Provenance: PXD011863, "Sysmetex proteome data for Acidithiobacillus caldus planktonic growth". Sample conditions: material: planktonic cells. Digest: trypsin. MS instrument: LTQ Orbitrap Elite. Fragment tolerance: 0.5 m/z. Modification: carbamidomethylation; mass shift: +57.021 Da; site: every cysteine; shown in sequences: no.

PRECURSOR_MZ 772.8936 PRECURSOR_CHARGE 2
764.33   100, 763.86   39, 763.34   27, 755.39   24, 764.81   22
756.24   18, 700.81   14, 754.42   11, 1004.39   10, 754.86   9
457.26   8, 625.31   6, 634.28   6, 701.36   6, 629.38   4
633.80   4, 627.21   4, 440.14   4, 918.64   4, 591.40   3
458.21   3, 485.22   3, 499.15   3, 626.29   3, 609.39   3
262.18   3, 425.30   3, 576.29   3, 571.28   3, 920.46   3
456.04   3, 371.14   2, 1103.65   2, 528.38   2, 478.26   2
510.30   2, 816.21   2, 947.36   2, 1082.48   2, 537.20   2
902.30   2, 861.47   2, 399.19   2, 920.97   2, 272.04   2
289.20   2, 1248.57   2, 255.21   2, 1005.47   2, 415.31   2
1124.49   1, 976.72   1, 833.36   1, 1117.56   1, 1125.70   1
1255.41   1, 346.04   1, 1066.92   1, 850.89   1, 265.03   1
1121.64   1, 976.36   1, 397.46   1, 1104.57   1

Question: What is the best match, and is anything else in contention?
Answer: QVTIVGNHAFSESR
Match confidence: 99%

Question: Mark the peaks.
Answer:
* 262.18 = y(2)
* 425.30 = b(4)-NH3
* 478.26 = y(4)
* 625.31 = y(5)
* 626.29 = y(5) isotope
* 764.33 = precursor-H2O 2+
* 920.46 = b(9)
* 947.36 = y(8)
* 1004.39 = y(9)
* 1005.47 = y(9) isotope
* 1103.65 = y(10)
* 1104.57 = y(10) isotope

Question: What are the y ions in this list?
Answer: y2, y4, y5, y8, y9 and y10.

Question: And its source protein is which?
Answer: Outer membrane protein assembly factor BamA (bamA, A0A1E7YJW5), residues 190 to 203.